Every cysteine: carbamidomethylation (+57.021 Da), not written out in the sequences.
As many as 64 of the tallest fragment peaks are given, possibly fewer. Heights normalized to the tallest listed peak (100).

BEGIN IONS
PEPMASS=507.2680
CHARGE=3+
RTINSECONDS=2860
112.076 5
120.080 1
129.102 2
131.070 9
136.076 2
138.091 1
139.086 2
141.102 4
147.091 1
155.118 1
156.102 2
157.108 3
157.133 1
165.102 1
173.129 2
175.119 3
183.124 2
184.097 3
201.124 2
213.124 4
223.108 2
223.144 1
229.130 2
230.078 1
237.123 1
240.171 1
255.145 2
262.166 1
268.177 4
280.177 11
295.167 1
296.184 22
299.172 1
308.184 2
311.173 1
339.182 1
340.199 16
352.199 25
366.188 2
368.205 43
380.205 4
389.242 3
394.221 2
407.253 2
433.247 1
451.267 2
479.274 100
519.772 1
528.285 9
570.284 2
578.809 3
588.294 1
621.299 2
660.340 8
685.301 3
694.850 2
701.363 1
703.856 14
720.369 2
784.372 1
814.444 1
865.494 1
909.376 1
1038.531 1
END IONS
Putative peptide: ISYTPQQEELRR
Match confidence: 0.90
Calculated monoisotopic mass: 1518.7791 Da; Intensity explained: 14%; Bonds covered: 5 of 11; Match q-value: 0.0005; Neutral mass: 1518.782 Da
Peak identities:
175.119,y1
528.285,y8²⁺
578.809,y9²⁺
660.340,y10²⁺
703.856,y11²⁺
201.124,b2
157.108,y1-H2O
1038.531,y8-NH3
519.772,y8-NH3²⁺
694.850,y11-H2O²⁺
173.129,a2
136.076,immonium Y

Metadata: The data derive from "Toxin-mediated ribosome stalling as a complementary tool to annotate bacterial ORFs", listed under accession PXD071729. Species: Mycobacterium tuberculosis H37Rv. The proteins had been digested by trypsin. Mass spectrometer used: Orbitrap Eclipse.